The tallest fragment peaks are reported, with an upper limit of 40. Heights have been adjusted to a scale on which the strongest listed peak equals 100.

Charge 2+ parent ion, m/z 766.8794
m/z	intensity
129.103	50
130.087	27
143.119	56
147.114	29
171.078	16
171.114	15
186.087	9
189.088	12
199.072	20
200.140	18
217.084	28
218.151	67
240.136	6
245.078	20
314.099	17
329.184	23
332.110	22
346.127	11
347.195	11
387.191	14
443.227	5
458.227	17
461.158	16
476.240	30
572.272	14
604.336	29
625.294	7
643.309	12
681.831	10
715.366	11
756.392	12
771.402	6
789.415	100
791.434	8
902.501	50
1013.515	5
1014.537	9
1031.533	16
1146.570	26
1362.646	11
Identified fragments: 147.11: y1 +K | 218.15: y2 +A | 347.20: y3 +E | 476.24: y4 +E | 604.34: y5 +K | 789.42: y7 +GQ | 902.50: y8 +L | 1146.57: y10 +DE | 1362.65: y12 +N(deam)T | 681.83: y12^2 | 171.11: b2 +GL | 387.19: b4 +N(deam)T | 129.10: y1-H2O | 130.09: y1-NH3 | 200.14: y2-H2O | 329.18: y3-H2O | 458.23: y4-H2O | 715.37: y6-NH3 | 771.40: y7-H2O | 143.12: a2 | 186.09: GQ internal | 189.09: N(deam)T-CO internal | 199.07: N(deam)T-H2O internal | 217.08: N(deam)T internal | 245.08: DE internal | 314.10: N(deam)TD-H2O internal | 332.11: N(deam)TD internal | 346.13: TDE internal | 443.23: GQKE internal | 461.16: N(deam)TDE internal
Possible identities:
1) GLN(deam)TDELGQKEEAK [very strong, 99%]
Mods: deamidation on N3
Species: Homo sapiens
Observed mass: 1531.744 Da

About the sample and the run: The sample was taken from Homo sapiens. Digest: trypsin. Precursors were fragmented using HCD.